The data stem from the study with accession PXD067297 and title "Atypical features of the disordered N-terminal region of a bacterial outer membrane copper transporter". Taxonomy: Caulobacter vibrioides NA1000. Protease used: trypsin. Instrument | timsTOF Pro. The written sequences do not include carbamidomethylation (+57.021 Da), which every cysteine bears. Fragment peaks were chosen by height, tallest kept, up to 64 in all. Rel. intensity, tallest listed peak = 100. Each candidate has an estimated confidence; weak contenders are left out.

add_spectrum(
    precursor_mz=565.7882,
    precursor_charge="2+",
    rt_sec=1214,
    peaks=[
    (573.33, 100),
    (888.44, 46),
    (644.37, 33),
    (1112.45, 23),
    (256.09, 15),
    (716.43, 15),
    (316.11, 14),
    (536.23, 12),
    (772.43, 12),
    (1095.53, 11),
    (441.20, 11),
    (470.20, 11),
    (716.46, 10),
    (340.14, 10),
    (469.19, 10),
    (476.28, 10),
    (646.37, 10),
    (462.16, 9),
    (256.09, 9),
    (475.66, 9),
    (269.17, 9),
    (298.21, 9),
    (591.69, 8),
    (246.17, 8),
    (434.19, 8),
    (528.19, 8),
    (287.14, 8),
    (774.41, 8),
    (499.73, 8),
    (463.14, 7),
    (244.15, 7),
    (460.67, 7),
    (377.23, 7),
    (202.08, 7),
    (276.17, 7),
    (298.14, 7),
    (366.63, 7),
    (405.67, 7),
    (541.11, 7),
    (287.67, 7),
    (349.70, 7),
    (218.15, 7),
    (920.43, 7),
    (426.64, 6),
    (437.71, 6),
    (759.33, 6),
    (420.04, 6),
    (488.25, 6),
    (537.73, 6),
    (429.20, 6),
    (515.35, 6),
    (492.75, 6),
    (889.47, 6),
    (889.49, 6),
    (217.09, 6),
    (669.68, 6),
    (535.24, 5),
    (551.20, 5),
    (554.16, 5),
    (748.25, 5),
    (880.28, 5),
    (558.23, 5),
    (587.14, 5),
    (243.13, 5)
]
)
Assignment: EIDEAPVTTR (prob. 0.99)
Modifications: none; Molecular formula: C47H79N13O19; Precursor error: +0.3 ppm; Share of listed intensity explained: 37%; Backbone bonds with an ion: 5 of 9; Protein: Vanillate demethylase oxygenase subunit A vanA (vanA, A0A0H3CAL1); Position in protein: 179-188; Neutral mass: 1129.562 Da; Order taken from the database: E1-I2, D3-E4, V7-T8, T9-R10
Peaks accounted for: 573.33: y5, 888.44: y8, 644.37: y6, 316.11: int DEA, 340.14: b3-H2O, 469.19: b4-H2O, 476.28: y4, 276.17: y2, 492.75: y9-NH3++, 558.23: b5, 243.13: b2